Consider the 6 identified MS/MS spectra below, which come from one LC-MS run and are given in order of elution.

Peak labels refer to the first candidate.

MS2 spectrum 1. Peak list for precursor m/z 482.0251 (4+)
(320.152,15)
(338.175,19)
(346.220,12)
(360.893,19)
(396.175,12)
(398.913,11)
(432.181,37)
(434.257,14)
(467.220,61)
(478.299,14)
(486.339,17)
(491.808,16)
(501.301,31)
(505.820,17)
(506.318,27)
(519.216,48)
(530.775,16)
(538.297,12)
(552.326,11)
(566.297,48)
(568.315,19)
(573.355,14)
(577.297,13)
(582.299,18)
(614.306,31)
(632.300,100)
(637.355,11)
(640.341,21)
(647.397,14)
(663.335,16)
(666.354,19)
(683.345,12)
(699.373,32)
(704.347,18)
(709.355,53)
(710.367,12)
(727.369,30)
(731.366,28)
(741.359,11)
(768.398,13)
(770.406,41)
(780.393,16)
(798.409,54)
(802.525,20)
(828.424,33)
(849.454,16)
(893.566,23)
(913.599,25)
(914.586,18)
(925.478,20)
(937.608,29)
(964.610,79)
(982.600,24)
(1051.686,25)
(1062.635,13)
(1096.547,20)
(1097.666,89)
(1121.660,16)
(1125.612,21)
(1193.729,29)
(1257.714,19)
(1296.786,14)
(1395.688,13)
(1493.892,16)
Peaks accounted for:
| m/z | ion |
|---|---|
| 632.300 | y5 |
| 1097.666 | b10 |
| 467.220 | internal LSHE |
| 519.216 | y4 |
| 432.181 | y3 |
| 828.424 | y7 |
| 614.306 | y5-H2O |
| 731.366 | y6 |
| 913.599 | b8 |
| 982.600 | b9-H2O |
| 925.478 | y8 |
| 338.175 | internal LSH |
| 663.335 | internal PVLSHE |
| 491.808 | b9-H2O++ |
| 1493.892 | b14 |
| 647.397 | b12++ |
| 398.913 | b11+++ |
Putative peptide: AIRKKSTKSPPVLSHEF
P(correct): 90%

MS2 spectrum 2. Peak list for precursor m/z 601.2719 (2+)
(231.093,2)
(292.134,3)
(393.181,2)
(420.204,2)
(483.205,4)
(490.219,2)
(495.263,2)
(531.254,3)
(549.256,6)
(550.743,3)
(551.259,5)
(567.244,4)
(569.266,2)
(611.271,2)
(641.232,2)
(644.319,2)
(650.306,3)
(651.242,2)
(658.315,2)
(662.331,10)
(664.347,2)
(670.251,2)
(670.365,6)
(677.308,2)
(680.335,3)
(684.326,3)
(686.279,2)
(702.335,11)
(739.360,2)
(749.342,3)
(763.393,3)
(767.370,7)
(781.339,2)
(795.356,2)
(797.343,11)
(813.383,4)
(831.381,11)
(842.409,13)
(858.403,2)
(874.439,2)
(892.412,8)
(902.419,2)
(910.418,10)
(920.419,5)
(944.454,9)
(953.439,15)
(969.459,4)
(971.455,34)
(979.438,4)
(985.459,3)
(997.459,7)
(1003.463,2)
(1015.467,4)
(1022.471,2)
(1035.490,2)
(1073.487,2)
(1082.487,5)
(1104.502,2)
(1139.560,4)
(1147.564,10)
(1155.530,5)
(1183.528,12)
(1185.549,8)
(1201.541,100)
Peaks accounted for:
| m/z | ion |
|---|---|
| 1201.541 | p |
| 971.455 | y8 |
| 953.439 | y8-H2O |
| 842.409 | y7 |
| 797.343 | b7 |
| 910.418 | b8 |
| 892.412 | b8-H2O |
| 997.459 | b9 |
| 767.370 | y6-H2O |
| 670.365 | y5 |
| 1082.487 | y9-H2O |
| 979.438 | b9-H2O |
| 969.459 | a9 |
| 292.134 | y2 |
| 550.743 | y9++ |
| 490.219 | b9-H2O++ |
| 231.093 | b2 |
| 651.242 | b6-H2O |
Putative peptide: TEEGDHKLSW
P(correct): 99%

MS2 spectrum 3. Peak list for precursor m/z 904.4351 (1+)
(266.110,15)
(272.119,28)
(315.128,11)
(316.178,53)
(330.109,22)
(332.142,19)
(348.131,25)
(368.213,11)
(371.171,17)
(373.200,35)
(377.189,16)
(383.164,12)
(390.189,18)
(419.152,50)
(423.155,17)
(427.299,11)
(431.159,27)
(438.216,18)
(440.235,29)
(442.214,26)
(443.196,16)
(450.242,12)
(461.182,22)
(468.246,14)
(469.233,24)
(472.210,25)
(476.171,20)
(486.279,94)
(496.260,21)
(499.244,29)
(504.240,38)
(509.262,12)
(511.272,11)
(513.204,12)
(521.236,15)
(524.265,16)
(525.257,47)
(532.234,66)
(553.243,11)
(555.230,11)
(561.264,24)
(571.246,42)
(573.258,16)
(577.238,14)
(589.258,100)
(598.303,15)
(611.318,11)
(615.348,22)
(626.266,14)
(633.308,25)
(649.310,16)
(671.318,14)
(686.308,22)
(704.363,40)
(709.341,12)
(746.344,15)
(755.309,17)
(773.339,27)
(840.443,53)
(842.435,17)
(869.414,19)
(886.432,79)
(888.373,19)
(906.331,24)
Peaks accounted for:
| m/z | ion |
|---|---|
| 589.258 | b6 |
| 486.279 | y5 |
| 886.432 | p-H2O |
| 532.234 | b5 |
| 316.178 | y3 |
| 840.443 | p-CH4SO |
| 419.152 | b4 |
| 525.257 | b6-CH4SO |
| 571.246 | b6-H2O |
| 704.363 | y7 |
| 504.240 | a5 |
| 373.200 | y4 |
| 272.119 | b3 |
| 773.339 | b8 |
| 633.308 | y6 |
| 561.264 | a6 |
| 686.308 | b7 |
| 755.309 | b8-H2O |
| 709.341 | b8-CH4SO |
Putative peptide: AEAM(+15.99)LGPSL
P(correct): 99%

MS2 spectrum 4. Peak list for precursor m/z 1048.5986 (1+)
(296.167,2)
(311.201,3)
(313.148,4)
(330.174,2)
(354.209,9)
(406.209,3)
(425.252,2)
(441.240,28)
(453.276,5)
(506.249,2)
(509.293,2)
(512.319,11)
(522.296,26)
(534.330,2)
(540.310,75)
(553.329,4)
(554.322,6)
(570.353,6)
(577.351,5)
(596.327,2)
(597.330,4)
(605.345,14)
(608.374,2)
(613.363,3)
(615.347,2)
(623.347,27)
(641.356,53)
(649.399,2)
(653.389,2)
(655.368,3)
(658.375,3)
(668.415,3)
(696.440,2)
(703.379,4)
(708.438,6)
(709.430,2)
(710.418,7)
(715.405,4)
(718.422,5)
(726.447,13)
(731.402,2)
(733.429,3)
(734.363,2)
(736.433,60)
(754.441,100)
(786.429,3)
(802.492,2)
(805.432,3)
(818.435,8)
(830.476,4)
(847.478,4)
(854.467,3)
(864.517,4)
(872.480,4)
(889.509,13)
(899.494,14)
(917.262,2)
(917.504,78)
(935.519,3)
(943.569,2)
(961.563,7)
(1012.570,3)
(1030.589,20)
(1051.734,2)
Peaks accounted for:
| m/z | ion |
|---|---|
| 754.441 | b7 |
| 917.504 | b8 |
| 540.310 | b5 |
| 641.356 | b6 |
| 441.240 | b4 |
| 623.347 | b6-H2O |
| 522.296 | b5-H2O |
| 1030.589 | p-H2O |
| 899.494 | b8-H2O |
| 726.447 | a7 |
| 889.509 | a8 |
| 512.319 | a5 |
| 354.209 | internal PQK |
| 961.563 | y8 |
| 554.322 | internal PQKVT |
| 453.276 | internal PQKV |
| 864.517 | y7 |
| 847.478 | y7-NH3 |
| 313.148 | b3 |
| 613.363 | a6 |
| 509.293 | y4 |
Putative peptide: SPQKVTLYL
P(correct): 99%

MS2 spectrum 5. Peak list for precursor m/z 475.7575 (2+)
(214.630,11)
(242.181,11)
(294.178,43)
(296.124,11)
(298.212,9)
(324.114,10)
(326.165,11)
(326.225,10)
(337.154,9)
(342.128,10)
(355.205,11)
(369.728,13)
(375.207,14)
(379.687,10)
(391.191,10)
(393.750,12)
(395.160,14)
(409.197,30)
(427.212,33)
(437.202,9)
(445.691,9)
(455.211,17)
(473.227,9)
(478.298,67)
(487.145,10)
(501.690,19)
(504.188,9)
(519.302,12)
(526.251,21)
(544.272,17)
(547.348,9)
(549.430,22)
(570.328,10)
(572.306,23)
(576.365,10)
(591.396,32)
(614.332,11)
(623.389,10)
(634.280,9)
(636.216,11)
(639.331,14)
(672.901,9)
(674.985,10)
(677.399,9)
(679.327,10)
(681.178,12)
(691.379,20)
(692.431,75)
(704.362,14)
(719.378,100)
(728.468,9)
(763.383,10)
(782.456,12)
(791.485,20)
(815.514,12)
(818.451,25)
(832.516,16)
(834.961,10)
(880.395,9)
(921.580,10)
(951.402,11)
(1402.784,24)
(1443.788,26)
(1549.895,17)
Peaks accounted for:
| m/z | ion |
|---|---|
| 692.431 | y6 |
| 478.298 | y4 |
| 294.178 | y2 |
| 591.396 | y5 |
| 526.251 | b5-H2O |
| 455.211 | b4-H2O |
| 544.272 | b5 |
| 639.331 | b6-H2O |
| 342.128 | b3-H2O |
| 473.227 | b4 |
| 298.212 | internal LAL |
Putative peptide: EETLALKF
P(correct): 99%

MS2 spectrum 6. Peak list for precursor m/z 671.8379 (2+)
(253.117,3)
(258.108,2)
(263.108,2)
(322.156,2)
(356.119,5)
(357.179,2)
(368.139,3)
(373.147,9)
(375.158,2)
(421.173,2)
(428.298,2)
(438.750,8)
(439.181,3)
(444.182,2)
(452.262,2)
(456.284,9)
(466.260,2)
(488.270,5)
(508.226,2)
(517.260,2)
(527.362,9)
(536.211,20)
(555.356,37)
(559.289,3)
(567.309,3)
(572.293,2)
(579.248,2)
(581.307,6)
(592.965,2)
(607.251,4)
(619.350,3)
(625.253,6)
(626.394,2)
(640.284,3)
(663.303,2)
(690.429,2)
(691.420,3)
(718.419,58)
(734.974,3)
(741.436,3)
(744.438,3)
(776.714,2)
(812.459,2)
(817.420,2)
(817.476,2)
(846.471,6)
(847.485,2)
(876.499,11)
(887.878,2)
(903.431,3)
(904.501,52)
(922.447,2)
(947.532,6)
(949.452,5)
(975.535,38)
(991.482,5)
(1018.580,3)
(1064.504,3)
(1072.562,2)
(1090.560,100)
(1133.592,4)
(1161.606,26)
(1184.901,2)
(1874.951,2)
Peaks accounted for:
| m/z | ion |
|---|---|
| 1090.560 | b9 |
| 718.419 | b6 |
| 904.501 | b7 |
| 975.535 | b8 |
| 555.356 | b5 |
| 1161.606 | b10 |
| 536.211 | internal YWAD |
| 876.499 | a7 |
| 456.284 | b4 |
| 373.147 | internal WAD |
| 527.362 | a5 |
| 581.307 | b10++ |
| 625.253 | y5 |
| 947.532 | a8 |
| 488.270 | b8++ |
| 1133.592 | a10 |
| 607.251 | y5-H2O |
| 439.181 | y4 |
| 368.139 | y3 |
| 253.117 | y2 |
| 1072.562 | b9-H2O |
| 572.293 | b10-H2O++ |
| 444.182 | internal WADA |
| 258.108 | internal ADA |
| 421.173 | y4-H2O |
| 690.429 | a6 |
| 428.298 | a4 |
Putative peptide: VSRLVYWADAY
P(correct): 99%

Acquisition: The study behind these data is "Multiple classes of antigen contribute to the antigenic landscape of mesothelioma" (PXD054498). Biological source: Homo sapiens. Conditions of this sample: material: pleural effusion cells; clinical group: epithelioid malignant pleural mesothelioma; extract: HLA class I peptides (W6/32 immunoprecipitation). Protease treatment was omitted before the peptides were measured. Recorded on Bruker Daltonics timsTOF series.